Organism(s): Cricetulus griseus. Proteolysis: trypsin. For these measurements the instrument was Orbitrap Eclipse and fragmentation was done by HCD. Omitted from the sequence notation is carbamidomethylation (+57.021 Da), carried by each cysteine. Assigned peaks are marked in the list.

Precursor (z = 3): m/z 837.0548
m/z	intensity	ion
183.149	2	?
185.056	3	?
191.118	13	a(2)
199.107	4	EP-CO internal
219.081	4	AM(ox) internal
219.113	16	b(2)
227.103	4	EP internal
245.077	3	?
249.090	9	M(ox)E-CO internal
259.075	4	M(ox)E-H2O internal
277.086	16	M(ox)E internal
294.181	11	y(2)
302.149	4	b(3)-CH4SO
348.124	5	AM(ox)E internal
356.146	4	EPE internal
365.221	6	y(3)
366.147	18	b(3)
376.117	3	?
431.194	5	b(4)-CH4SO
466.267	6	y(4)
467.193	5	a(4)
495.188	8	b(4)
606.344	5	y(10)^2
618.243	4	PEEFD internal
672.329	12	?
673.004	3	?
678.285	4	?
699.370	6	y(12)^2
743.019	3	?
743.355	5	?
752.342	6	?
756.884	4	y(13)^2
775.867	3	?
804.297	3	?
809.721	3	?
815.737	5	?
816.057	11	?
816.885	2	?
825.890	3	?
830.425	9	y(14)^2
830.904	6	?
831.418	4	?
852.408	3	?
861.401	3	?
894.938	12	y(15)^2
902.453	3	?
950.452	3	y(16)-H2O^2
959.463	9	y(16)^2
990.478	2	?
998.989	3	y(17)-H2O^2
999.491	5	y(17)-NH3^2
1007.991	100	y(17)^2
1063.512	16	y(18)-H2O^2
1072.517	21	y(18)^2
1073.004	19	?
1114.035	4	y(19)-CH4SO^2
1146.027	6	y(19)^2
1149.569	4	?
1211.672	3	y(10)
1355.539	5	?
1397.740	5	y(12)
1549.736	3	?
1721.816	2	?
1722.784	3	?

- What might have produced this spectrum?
  FAM(ox)EPEEFDADTLREFVTAFK
Confidence: 99%